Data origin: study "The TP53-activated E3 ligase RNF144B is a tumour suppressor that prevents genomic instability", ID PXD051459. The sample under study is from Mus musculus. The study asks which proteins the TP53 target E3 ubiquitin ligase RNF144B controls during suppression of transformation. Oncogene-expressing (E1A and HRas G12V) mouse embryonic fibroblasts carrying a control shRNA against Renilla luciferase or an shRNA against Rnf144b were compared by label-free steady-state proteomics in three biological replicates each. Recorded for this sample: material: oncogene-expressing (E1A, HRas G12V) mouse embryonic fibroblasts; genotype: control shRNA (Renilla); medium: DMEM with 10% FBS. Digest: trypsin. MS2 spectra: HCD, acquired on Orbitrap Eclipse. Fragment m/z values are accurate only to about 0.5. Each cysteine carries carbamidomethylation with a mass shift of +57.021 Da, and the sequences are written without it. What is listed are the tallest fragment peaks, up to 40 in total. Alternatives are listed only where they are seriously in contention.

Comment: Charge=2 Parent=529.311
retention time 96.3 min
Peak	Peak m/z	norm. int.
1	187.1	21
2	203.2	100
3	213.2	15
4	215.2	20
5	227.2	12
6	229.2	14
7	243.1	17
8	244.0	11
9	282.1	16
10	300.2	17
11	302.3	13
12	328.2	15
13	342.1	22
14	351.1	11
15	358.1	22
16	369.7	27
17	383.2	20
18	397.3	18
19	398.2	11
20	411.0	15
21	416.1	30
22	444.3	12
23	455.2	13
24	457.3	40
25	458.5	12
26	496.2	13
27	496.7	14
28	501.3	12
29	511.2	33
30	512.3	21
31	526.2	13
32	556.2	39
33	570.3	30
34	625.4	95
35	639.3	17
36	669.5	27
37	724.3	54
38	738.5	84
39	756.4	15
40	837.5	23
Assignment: VDIEVLSVLA, probability 0.99
Theoretical neutral mass: 1056.6067 Da | Intensity explained: 42% | Cleavages seen: 7 of 9 | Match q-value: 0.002 | Taxon: Mus musculus | Stretches of unproven order: V1-D2, L9-A10
Peak labels:
187.1  a(2)
203.2  y(2)
215.2  b(2)
300.2  a(3)
302.3  y(3)
328.2  b(3)
457.3  b(4)
458.5  b(4) isotope
556.2  b(5)
669.5  b(6)
738.5  b(7)-H2O
756.4  b(7)
837.5  b(8)-H2O